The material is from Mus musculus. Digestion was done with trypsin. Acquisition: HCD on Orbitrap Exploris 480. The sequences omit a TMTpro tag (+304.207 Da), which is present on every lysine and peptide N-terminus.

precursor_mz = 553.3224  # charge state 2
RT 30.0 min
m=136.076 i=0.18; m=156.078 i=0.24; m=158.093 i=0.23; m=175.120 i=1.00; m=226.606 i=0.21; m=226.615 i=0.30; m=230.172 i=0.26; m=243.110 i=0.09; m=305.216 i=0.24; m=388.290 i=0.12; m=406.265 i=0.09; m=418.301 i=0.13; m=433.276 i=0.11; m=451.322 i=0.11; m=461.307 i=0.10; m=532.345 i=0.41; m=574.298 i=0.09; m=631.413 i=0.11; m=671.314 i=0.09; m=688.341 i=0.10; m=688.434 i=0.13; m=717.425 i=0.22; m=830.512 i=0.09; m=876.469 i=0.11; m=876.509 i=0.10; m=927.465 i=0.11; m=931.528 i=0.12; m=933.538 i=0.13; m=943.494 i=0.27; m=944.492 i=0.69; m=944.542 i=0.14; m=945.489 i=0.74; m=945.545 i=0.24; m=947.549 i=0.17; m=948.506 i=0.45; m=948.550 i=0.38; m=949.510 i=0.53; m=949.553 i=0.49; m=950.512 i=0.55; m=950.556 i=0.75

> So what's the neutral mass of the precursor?
Taking the proton mass 1.00728 off the m/z and then multiplying by 2 gives 1104.630 Da.

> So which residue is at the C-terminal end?
Arginine, written R.

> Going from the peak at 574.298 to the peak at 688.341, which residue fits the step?
Peak-to-peak difference 114.043; matches asparagine (N), residue mass 114.043.

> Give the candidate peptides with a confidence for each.
LNVGNER (0.98)

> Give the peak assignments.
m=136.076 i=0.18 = n/a; m=156.078 i=0.24 = n/a; m=158.093 i=0.23 = y1-NH3; m=175.120 i=1.00 = y1; m=226.606 i=0.21 = n/a; m=226.615 i=0.30 = n/a; m=230.172 i=0.26 = n/a; m=243.110 i=0.09 = n/a; m=305.216 i=0.24 = intact tag; m=388.290 i=0.12 = n/a; m=406.265 i=0.09 = n/a; m=418.301 i=0.13 = b1; m=433.276 i=0.11 = n/a; m=451.322 i=0.11 = n/a; m=461.307 i=0.10 = n/a; m=532.345 i=0.41 = b2; m=574.298 i=0.09 = y5; m=631.413 i=0.11 = b3; m=671.314 i=0.09 = y6-NH3; m=688.341 i=0.10 = y6; m=688.434 i=0.13 = b4; m=717.425 i=0.22 = n/a; m=830.512 i=0.09 = n/a; m=876.469 i=0.11 = n/a; m=876.509 i=0.10 = n/a; m=927.465 i=0.11 = n/a; m=931.528 i=0.12 = b6; m=933.538 i=0.13 = n/a; m=943.494 i=0.27 = n/a; m=944.492 i=0.69 = n/a; m=944.542 i=0.14 = n/a; m=945.489 i=0.74 = n/a; m=945.545 i=0.24 = n/a; m=947.549 i=0.17 = n/a; m=948.506 i=0.45 = n/a; m=948.550 i=0.38 = n/a; m=949.510 i=0.53 = n/a; m=949.553 i=0.49 = n/a; m=950.512 i=0.55 = n/a; m=950.556 i=0.75 = n/a

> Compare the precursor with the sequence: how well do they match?
Calculation gives m/z 553.3179, hence an error of +8.2 ppm.

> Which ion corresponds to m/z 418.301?
m/z 418.301 is assigned as b1, that is, the first residue (L), charge 1+.

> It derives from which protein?
Gigaxonin (Gan, Q8CA72), residues 187 to 193.